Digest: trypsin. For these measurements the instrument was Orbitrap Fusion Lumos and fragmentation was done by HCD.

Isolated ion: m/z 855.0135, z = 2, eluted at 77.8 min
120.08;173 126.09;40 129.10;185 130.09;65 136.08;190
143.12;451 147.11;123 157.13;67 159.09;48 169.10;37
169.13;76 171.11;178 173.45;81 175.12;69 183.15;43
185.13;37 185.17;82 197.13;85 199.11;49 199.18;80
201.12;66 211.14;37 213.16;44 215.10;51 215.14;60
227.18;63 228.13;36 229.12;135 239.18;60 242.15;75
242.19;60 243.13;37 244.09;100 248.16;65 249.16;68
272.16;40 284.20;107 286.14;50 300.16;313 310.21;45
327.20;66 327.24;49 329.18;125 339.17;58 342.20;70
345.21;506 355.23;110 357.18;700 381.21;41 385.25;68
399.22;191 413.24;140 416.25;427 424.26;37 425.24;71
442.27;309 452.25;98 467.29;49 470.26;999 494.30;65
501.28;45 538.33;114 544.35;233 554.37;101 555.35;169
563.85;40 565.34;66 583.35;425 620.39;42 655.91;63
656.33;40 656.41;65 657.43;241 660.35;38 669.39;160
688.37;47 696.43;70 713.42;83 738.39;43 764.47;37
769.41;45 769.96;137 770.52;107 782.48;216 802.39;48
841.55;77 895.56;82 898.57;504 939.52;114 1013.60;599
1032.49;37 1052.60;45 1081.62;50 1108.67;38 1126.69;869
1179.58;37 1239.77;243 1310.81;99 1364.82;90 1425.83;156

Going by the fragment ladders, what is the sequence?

The precursor appears at m/z 855.0135 with charge 2+; its neutral mass is 1708.012 Da.

Here is the y series, read from the C-terminus and starting from water plus a proton (19.018):
y1 147.11: +128.09 = K
y2 248.16: +101.05 = T
y3 345.21: +97.05 = P
y4 416.25: +71.04 = A
y5 544.35: +128.10 = K
y6 657.43: +113.08 = L/I
y7 770.52: +113.09 = L/I
y8 841.55: +71.03 = A
y9 898.57: +57.02 = G
y10 1013.60: +115.03 = D
y11 1126.69: +113.09 = L/I
y12 1239.77: +113.08 = L/I
y13 1310.81: +71.04 = A
y14 1425.83: +115.02 = D
From the last y ion to the intact peptide (MH+): 283.19 = an unread stretch

Here is the b series, read from the N-terminus and starting from a proton (1.007):
b2 171.11: +170.10 = possibly A + V, or G + L/I
b3 284.20: +113.09 = L/I
b4 399.22: +115.02 = D
b5 470.26: +71.04 = A
b6 583.35: +113.09 = L/I
b7 696.43: +113.08 = L/I
b? 939.52: +243.09 = possibly D + Q, or E + N, or G + W
b? 1052.60: +113.08 = L/I
b? 1364.82: +312.22 = possibly R + R
What is left from the last b ion to MH+ less water: 326.19 = an unread stretch

That gives [170.10]LDALLDGALLKAPTK; these steps do not settle the rest. Any L could be I.

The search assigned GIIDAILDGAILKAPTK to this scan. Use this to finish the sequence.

- GI: calculated 170.106, observed 170.10
The peptide's calculated mass is 1708.013 Da.

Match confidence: 99%
Labelled peaks: 129.10 y(1)-H2O, 130.09 y(1)-NH3, 143.12 a(2), 147.11 y(1), 157.13 internal AI-CO, 169.10 internal AP, 171.11 b(2), 185.13 internal AI, 199.11 internal PT, 199.18 internal II-CO, 201.12 internal ID-CO, 227.18 internal II, 229.12 internal ID, 242.15 internal GAI, 242.19 internal LK, 244.09 internal DGA, 248.16 y(2), 284.20 b(3), 286.14 internal LDG, 300.16 internal IDA, 327.20 y(3)-H2O, 342.20 internal IID, 345.21 y(3), 355.23 internal GAIL, 357.18 internal LDGA, 381.21 b(4)-H2O, 399.22 b(4), 413.24 internal IIDA, 416.25 y(4), 442.27 a(5), 452.25 b(5)-H2O, 470.26 b(5), 544.35 y(5), 555.35 a(6), 563.85 y(11)^2, 565.34 b(6)-H2O, 583.35 b(6), 620.39 y(12)^2, 655.91 y(13)^2, 656.41 y(13)^2 13C, 657.43 y(6), 696.43 b(7), 713.42 y(14)^2, 769.96 y(15)^2, 770.52 y(7), 841.55 y(8), 898.57 y(9), 939.52 b(10), 1013.60 y(10), 1052.60 b(11), 1108.67 y(11)-H2O, 1126.69 y(11), 1239.77 y(12), 1310.81 y(13), 1364.82 b(14), 1425.83 y(14)